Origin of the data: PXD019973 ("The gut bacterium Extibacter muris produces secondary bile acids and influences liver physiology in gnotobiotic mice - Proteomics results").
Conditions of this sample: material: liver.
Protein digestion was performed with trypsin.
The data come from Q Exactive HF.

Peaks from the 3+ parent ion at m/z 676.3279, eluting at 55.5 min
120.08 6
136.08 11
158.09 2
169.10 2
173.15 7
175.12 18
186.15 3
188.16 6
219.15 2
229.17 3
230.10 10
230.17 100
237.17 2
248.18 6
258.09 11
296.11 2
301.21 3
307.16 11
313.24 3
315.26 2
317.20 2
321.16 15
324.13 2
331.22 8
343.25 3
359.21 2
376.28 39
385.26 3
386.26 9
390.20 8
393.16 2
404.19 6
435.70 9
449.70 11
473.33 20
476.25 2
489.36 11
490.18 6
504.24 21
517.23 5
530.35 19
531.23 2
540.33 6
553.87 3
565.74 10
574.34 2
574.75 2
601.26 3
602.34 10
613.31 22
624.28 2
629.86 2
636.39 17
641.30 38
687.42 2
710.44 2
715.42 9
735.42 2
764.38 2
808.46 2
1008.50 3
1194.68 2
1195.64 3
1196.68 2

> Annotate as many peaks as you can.
376.28 [y1] | 473.33 [y2] | 237.17 [y2++] | 530.35 [y3] | 808.46 [y5] | 390.20 [b1] | 504.24 [b2] | 641.30 [b3] | 321.16 [b3++] | 449.70 [b5++] | 531.23 [b6++] | 574.75 [b7++] | 624.28 [b3-NH3] | 565.74 [b7-H2O++] | 601.26 [b8-H2O++] | 476.25 [a2] | 613.31 [a3] | 230.10 [int. PC[Carbamidomethyl]-CO] | 258.09 [int. PC[Carbamidomethyl]] | 120.08 [Imm-F] | 136.08 [Imm-Y] | 230.17 [cleaved tag]

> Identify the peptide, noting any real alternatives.
[TMT6plex]-C[Carbamidomethyl]NHPC[Carbamidomethyl]YSAMFGPK[TMT6plex] (confidence 99%)

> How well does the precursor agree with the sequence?
Calc. m/z 676.3282, error -0.5 ppm.

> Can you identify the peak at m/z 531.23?
The peak at m/z 531.23 belongs to b6++, i.e. the first 6 residues (CNHPCY), charge 2+.

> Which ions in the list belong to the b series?
b1, b2, b3, b5, b6 and b7.